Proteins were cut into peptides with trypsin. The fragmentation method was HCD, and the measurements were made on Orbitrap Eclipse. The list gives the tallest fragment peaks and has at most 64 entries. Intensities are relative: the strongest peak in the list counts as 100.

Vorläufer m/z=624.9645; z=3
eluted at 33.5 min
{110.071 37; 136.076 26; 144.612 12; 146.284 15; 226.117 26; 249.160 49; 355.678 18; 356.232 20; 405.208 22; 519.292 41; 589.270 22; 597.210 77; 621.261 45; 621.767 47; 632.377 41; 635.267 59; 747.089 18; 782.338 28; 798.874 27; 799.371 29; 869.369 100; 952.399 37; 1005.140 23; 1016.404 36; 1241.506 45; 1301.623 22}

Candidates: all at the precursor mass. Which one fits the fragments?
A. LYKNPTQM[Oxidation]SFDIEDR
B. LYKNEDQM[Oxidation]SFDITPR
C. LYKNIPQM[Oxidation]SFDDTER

C

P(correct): 0.99
Peak labels:
Y immonium 136.076
a2 249.160
int(KNI) 356.232
y3 405.208
b4 519.292
y10++ 621.261
y10++ M+1 621.767
b5 632.377
y5 635.267
y6 782.338
y13++ 798.874
y13++ M+1 799.371
y7 869.369
y8-CH4SO 952.399
y8 1016.404
y10 1241.506